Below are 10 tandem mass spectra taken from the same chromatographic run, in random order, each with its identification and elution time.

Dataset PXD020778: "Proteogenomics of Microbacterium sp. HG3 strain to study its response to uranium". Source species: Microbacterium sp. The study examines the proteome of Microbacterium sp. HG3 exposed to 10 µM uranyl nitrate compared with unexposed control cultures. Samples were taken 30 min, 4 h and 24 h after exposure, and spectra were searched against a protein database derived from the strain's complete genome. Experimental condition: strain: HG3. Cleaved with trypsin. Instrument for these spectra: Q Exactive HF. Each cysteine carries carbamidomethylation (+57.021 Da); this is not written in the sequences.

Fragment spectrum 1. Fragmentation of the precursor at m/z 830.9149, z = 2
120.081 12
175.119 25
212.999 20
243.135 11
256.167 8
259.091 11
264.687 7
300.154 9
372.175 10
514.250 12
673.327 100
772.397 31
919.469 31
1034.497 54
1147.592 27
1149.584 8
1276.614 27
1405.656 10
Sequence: AAIEELDFVPNESAR - high, 99%
Marked peaks: 175.119 y1, 673.327 y6, 772.397 y7, 919.469 y8, 1034.497 y9, 1147.592 y10, 1276.614 y11, 1405.656 y12, 256.167 b3, 514.250 b5, 243.135 int IE, 259.091 int EE, 372.175 int IEE, 120.081 immonium F
Retention time: 70.3 min

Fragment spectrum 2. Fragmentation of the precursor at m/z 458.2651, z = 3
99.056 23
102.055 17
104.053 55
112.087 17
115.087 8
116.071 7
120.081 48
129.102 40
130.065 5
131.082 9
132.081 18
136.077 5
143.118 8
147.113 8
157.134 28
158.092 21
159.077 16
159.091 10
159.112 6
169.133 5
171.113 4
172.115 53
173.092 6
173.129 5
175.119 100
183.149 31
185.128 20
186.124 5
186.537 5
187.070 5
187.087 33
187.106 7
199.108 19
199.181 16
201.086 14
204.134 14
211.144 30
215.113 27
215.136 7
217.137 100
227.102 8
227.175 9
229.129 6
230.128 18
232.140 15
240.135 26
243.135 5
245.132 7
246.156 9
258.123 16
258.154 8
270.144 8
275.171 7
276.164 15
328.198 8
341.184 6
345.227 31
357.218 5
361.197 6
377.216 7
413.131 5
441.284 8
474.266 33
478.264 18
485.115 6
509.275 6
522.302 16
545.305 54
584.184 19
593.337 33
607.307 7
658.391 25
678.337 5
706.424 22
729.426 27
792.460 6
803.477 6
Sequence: ASVVSTVALAEVAR - high, 99%
Marked peaks: 175.119 y1, 246.156 y2, 345.227 y3, 474.266 y4, 545.305 y5, 658.391 y6, 729.426 y7, 159.077 b2, 357.218 b4, 158.092 y1-NH3, 229.129 y2-NH3, 328.198 y3-NH3, 240.135 b3-H2O, 131.082 a2, 102.055 immonium E, 112.087 immonium R-NH3
Retention time: 62.2 min

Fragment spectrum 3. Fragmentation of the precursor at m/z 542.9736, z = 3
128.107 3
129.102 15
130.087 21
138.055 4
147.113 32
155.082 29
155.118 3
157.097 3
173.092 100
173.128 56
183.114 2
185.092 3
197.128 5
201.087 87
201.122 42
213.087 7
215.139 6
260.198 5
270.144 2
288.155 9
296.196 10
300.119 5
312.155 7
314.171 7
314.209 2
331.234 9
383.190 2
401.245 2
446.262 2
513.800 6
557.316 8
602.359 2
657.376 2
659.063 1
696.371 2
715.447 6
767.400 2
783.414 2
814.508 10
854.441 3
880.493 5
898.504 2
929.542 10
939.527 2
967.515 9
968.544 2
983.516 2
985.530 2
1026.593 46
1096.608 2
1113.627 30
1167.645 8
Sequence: AELSISPDVIRDALK - high, 99%
Marked peaks: 147.113 y1, 260.198 y2, 331.234 y3, 446.262 y4, 602.359 y5, 715.447 y6, 814.508 y7, 929.542 y8, 1026.593 y9, 513.800 y9(2+), 1113.627 y10, 557.316 y10(2+), 657.376 y12(2+), 201.087 b2, 314.171 b3, 129.102 y1-H2O, 130.087 y1-NH3, 314.209 y3-NH3, 1096.608 y10-NH3, 383.190 b4-H2O, 173.092 a2, 157.097 int SP-CO, 173.128 int LS-CO, 183.114 int LS-H2O, 185.092 int SP, 201.122 int LS, 213.087 int PD, 270.144 int SIS-H2O, 288.155 int SIS, 300.119 int SPD, 312.155 int PDV, 696.371 int PDVIRD
Retention time: 77.6 min

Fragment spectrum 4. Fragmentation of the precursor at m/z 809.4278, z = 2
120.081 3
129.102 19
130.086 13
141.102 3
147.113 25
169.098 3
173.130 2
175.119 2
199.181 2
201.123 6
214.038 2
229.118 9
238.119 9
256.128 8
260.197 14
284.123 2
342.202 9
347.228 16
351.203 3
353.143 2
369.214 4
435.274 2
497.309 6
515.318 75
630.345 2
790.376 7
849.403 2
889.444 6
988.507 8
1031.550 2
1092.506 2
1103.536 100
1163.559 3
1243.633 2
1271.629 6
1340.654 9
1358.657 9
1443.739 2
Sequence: FLRDEEVVDPASLK - high, 99%
Marked peaks: 147.113 y1, 260.197 y2, 347.228 y3, 515.318 y5, 630.345 y6, 790.376 b6, 889.444 b7, 988.507 b8, 1103.536 b9, 1271.629 b11, 1358.657 b12, 129.102 y1-H2O, 130.086 y1-NH3, 497.309 y5-H2O, 1340.654 b12-H2O, 1243.633 a11, 141.102 int PA-CO, 169.098 int PA, 173.130 int SL-CO, 201.123 int SL, 229.118 int EV, 238.119 int PAS-H2O, 256.128 int PAS, 284.123 int DPA, 369.214 int PASL, 120.081 immonium F
Retention time: 47.8 min

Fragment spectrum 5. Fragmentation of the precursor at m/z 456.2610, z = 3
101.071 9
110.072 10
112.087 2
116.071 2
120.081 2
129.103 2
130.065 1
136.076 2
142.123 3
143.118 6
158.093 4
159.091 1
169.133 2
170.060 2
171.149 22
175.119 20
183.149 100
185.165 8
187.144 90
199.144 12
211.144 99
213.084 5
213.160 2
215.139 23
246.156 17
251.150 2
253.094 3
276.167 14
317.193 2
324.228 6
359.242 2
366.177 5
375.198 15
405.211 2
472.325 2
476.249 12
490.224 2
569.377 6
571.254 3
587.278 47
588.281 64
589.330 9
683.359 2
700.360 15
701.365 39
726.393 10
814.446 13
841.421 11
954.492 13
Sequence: TLVVLDHLAETR - high, 99%
Marked peaks: 175.119 y1, 276.167 y2, 405.211 y3, 476.249 y4, 589.330 y5, 726.393 y6, 841.421 y7, 954.492 y8, 215.139 b2, 158.093 y1-NH3, 187.144 a2, 366.177 int LDH, 110.072 immonium H, 112.087 immonium R-NH3
Retention time: 52.8 min

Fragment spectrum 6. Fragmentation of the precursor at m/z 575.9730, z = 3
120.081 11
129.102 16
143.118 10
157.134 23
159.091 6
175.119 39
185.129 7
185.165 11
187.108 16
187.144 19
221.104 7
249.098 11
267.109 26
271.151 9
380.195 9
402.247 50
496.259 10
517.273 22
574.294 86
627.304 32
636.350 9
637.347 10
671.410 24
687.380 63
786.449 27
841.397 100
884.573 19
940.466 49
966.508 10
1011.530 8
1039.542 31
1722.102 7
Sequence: NRPGAMVDVVIGDGIGR - high, 99%
Marked peaks: 175.119 y1, 402.247 y4, 517.273 y5, 574.294 y6, 687.380 y7, 786.449 y8, 271.151 b2, 496.259 b5, 627.304 b6, 841.397 b8, 940.466 b9, 1039.542 b10
Retention time: 58.4 min

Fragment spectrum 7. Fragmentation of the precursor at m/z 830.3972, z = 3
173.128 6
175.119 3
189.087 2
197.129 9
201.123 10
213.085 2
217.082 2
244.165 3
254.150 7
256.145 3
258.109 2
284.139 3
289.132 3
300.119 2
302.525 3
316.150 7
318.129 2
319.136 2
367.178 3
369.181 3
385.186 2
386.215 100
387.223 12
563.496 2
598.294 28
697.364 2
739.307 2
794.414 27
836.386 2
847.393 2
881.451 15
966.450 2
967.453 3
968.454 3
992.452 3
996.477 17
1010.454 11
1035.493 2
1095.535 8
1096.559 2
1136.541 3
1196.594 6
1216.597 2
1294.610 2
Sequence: ASLDATCKYPWTVDSPVPDPGGR - high, 99%
Marked peaks: 175.119 y1, 386.215 y4, 598.294 y6, 697.364 y7, 794.414 y8, 881.451 y9, 996.477 y10, 1095.535 y11, 1196.594 y12, 847.393 b8, 1010.454 b9, 254.150 b3-H2O, 369.181 b4-H2O, 992.452 b9-H2O, 244.165 a3, 173.128 int SL-CO, 197.129 int PV, 201.123 int SL, 213.085 int PD, 256.145 int PW-CO, 284.139 int PW, 289.132 int CK, 300.119 int DSP, 316.150 int SLD, 367.178 int PWT-H2O, 385.186 int PWT
Retention time: 66.5 min

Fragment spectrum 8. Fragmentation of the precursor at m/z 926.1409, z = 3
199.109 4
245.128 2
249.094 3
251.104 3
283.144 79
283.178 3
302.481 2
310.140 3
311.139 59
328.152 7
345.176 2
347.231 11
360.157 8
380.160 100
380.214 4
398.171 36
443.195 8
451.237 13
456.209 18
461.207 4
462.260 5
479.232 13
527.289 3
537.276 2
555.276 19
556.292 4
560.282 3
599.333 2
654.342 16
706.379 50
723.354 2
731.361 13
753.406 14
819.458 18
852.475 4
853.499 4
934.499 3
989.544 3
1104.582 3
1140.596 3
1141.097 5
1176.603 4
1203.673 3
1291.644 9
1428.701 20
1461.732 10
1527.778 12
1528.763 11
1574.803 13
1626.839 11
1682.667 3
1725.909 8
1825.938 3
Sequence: FYSVPTEQVVVVHDELDIPFDTVK - high, 99%
Marked peaks: 347.231 y3, 462.260 y4, 706.379 y6, 819.458 y7, 934.499 y8, 1176.603 y10, 1291.644 y11, 1428.701 y12, 1527.778 y13, 1626.839 y14, 1725.909 y15, 1140.596 y20(2+), 311.139 b2, 398.171 b3, 345.176 y6-NH3(2+), 380.160 b3-H2O, 479.232 b4-H2O, 283.144 a2, 199.109 int PT, 245.128 int PF, 251.104 int YS, 310.140 int PTE-H2O, 328.152 int PTE, 360.157 int PFD, 456.209 int PTEQ, 461.207 int PFDT, 555.276 int PTEQV, 654.342 int PTEQVV, 1141.097 y20(2+) isotope
Retention time: 95.0 min

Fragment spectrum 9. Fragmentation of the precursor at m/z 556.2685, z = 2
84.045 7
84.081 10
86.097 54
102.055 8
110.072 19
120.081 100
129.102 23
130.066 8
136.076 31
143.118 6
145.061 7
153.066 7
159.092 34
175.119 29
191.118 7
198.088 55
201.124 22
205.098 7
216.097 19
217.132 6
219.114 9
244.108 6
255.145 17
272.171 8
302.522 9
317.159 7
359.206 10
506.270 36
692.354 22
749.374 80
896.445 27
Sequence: GSAFGWFSPR - high, 99%
Marked peaks: 175.119 y1, 272.171 y2, 359.206 y3, 506.270 y4, 692.354 y5, 749.374 y6, 896.445 y7, 145.061 b2, 216.097 b3, 255.145 y2-NH3, 198.088 b3-H2O, 191.118 int AF-CO, 205.098 int FG, 219.114 int AF, 244.108 int GW, 120.081 immonium F, 159.092 immonium W
Retention time: 73.1 min

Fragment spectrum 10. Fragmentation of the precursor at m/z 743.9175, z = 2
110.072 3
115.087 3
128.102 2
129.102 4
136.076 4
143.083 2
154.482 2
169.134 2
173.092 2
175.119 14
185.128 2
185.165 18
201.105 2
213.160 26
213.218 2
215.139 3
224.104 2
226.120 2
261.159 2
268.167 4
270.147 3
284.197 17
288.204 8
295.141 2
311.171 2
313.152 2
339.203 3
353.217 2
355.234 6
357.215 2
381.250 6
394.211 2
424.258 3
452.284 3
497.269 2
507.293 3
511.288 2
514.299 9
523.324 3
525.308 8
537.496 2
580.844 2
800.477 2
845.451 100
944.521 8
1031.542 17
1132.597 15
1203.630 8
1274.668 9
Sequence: VLAATSVPYAPELR - high, 99%
Marked peaks: 175.119 y1, 288.204 y2, 514.299 y4, 845.451 y7, 944.521 y8, 1031.542 y9, 1132.597 y10, 1203.630 y11, 1274.668 y12, 213.160 b2, 284.197 b3, 355.234 b4, 497.269 y4-NH3, 525.308 b6-H2O, 185.165 a2, 115.087 int AA-CO, 143.083 int AA, 173.092 int AT, 185.128 int LA, 357.215 int LAAT, 136.076 immonium Y
Retention time: 63.0 min